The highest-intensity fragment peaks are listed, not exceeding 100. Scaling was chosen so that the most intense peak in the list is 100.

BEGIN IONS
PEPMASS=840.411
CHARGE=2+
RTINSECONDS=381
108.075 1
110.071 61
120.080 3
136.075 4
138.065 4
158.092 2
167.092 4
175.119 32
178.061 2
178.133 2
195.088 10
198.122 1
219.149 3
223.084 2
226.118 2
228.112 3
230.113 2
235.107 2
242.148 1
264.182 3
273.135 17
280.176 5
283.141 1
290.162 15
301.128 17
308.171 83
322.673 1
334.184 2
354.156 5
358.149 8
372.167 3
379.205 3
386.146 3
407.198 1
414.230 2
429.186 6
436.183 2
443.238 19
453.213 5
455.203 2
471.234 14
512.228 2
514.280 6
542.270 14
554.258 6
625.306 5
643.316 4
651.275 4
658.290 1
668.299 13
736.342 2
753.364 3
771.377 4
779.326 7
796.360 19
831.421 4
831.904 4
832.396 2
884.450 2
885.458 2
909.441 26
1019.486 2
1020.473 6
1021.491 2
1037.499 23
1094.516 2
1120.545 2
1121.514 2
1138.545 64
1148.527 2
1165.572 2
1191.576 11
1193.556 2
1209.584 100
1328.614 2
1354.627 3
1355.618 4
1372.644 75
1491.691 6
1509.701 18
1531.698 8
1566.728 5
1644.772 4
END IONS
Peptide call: LGHYATQLQNTYDR (99%)
Calculated mass: 1678.8063 Da
Neutral mass: 1678.807 Da
Residues whose order the peaks leave open: Y12-D13
Ion assignments:
110.071: immonium H
136.075: immonium Y
158.092: y1-NH3
167.092: GH-CO internal
175.119: y1
195.088: GH internal
230.113: TQ internal
235.107: YA internal
242.148: QL internal
273.135: HY-CO internal
280.176: a3
290.162: b3-H2O
301.128: HY internal
308.171: b3
358.149: GHY internal
372.167: HYA internal
429.186: GHYA internal
436.183: y3-NH3
443.238: a4
453.213: y3
471.234: b4
514.280: a5
542.270: b5
554.258: y4
625.306: b6-H2O
643.316: b6
651.275: y5-NH3
668.299: y5
771.377: b7
779.326: y6-NH3
796.360: y6
909.441: y7
1019.486: y8-H2O
1020.473: y8-NH3
1037.499: y8
1120.545: y9-H2O
1121.514: y9-NH3
1138.545: y9
1191.576: y10-H2O
1209.584: y10
1354.627: y11-H2O
1355.618: y11-NH3
1372.644: y11
1491.691: y12-H2O
1509.701: y12
1566.728: y13

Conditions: Sample details: material: cells. Digestion protease: trypsin. What were the spectra measured on? Orbitrap Fusion Lumos.